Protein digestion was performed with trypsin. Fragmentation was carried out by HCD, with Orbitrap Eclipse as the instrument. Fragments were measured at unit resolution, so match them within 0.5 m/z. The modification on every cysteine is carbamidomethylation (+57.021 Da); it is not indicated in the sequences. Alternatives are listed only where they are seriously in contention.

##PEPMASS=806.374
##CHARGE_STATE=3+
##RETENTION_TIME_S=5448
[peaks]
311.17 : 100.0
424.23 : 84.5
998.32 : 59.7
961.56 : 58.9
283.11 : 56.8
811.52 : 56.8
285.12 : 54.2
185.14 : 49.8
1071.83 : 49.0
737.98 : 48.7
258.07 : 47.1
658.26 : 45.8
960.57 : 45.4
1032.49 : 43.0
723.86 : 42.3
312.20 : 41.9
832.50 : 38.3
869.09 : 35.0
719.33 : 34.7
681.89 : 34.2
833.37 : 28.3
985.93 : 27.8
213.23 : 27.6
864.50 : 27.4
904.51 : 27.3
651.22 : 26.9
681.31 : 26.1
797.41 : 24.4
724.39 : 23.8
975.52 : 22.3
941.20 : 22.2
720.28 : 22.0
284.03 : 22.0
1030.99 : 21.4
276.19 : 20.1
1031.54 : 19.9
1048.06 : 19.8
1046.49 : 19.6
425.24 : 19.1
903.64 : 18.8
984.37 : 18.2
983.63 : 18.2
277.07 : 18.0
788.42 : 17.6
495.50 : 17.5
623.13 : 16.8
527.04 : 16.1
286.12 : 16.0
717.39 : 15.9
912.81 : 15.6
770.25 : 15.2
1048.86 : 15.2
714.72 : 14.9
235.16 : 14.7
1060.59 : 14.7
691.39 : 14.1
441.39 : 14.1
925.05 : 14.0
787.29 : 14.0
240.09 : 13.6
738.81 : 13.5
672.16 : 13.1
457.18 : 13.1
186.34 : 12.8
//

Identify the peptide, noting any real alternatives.
FHLDLTHPVEDGIFDSGNFEQ
Reliability: 0.99

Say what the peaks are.
276.19 y2
285.12 b2
681.31 y6
737.98 b13^2
811.52 b14^2
864.50 b7
869.09 b15^2
903.64 b16-H2O^2
912.81 b16^2
941.20 b17^2
961.56 b8
998.32 b18^2
1060.59 b9
1071.83 b19^2